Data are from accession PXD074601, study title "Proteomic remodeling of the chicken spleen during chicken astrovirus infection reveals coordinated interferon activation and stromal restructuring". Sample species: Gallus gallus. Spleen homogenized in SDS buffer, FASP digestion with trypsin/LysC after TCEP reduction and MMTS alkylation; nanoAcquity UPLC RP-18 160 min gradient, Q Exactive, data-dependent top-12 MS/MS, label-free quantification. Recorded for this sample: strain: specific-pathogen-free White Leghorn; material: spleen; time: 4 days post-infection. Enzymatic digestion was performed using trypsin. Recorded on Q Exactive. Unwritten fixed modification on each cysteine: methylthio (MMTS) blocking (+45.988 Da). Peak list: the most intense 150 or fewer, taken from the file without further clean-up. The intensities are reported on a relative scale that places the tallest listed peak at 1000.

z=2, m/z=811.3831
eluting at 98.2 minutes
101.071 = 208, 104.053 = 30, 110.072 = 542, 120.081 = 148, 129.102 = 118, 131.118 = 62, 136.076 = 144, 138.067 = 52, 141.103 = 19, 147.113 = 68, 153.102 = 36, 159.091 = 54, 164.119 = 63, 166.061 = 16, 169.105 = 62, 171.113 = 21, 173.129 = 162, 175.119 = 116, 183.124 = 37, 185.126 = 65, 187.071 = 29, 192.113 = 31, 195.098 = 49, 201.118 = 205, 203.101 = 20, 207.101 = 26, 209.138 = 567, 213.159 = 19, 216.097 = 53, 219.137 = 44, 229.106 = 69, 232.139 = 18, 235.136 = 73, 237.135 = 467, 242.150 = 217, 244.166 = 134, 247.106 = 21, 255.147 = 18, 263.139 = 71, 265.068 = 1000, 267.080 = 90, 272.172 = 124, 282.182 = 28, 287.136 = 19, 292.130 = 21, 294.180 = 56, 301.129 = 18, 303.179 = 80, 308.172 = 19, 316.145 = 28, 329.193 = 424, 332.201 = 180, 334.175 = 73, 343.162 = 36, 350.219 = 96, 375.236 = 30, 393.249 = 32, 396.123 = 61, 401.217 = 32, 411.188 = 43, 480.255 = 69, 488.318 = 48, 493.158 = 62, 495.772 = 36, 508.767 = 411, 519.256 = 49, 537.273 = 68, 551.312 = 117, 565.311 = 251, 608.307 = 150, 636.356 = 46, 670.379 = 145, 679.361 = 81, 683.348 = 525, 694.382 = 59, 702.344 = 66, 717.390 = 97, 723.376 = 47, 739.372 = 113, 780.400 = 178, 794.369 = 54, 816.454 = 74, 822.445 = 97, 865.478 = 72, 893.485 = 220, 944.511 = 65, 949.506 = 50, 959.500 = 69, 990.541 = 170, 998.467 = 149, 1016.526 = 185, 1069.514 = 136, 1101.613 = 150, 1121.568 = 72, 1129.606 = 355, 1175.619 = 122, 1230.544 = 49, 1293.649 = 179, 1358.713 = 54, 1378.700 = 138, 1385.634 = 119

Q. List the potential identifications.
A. HVISTGVQHGIPMPC 0.99

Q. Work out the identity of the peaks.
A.
| m/z | ion |
|---|---|
| 101.071 | Q immonium |
| 104.053 | M immonium |
| 110.072 | H immonium |
| 209.138 | a2 |
| 237.135 | b2 |
| 265.068 | y2 |
| 308.172 | int(HGI) |
| 332.201 | b3-18 |
| 350.219 | b3 |
| 480.255 | b9(2+) |
| 493.158 | y4 |
| 508.767 | b10(2+) |
| 565.311 | b11(2+) |
| 679.361 | b13(2+) |
| 694.382 | b7 |
| 822.445 | b8 |
| 959.500 | b9 |
| 1016.526 | b10 |
| 1101.613 | a11 |
| 1129.606 | b11 |
| 1385.634 | y13 |

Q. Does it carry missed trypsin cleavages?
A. Missed sites: 0.